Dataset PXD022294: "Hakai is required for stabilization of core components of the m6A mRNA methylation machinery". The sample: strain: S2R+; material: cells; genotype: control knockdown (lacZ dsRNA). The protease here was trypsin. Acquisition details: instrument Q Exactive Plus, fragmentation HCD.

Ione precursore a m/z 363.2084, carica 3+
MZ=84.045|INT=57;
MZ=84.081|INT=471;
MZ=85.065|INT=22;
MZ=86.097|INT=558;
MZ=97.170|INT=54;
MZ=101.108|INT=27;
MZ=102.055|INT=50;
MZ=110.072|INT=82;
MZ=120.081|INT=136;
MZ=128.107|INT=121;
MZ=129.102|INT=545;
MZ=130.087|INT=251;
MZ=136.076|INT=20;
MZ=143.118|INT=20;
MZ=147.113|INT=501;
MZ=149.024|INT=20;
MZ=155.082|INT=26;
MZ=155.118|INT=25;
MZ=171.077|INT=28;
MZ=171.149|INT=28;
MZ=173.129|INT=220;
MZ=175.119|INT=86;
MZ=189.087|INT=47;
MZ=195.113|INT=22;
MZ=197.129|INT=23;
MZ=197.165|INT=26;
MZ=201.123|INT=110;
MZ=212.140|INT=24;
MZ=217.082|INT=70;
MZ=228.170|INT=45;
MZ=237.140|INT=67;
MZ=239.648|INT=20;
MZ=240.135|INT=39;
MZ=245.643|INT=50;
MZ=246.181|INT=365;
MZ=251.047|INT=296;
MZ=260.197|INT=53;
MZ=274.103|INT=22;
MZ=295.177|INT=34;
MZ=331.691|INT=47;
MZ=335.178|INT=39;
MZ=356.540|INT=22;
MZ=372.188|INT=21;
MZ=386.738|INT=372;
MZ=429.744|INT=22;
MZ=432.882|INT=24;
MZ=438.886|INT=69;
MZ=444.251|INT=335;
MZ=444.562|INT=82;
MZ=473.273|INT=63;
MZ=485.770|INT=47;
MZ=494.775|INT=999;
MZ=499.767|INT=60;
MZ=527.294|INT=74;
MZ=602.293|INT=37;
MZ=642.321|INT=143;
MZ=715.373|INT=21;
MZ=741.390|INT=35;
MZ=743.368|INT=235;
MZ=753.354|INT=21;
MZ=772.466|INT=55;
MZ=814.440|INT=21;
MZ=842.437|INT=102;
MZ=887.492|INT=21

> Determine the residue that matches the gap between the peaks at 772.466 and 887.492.
Spacing 115.026 -> aspartate (D), residue mass 115.027.

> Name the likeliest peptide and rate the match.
{"VTDGLRAEVK": "99%"}

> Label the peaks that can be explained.
y9 2+ 494.78; imm(L/I) 86.10; y1-H2O 129.10; y1 147.11; imm(K-NH3) 84.08; y7 2+ 386.74; y2 246.18; y8 2+ 444.25; y1-NH3 130.09; a2 173.13; b2 201.12; b8 842.44; internal TD 217.08; imm(E-H2O) 84.05; y7 772.47; imm(E) 102.06; y9-H2O 2+ 485.77; internal TD-CO 189.09; y2-H2O 228.17; imm(K) 101.11; internal TDG 274.10; y8 887.49; a8 814.44

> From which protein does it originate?
UDP-glucose:glycoprotein glucosyltransferase (Uggt, Q09332), residues 353 to 362.

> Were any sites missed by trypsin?
1, located after R6.

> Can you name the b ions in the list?
b2 and b8.

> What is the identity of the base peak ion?
At m/z 494.775: y9 2+, corresponding to the last 9 residues (TDGLRAEVK), charge 2+.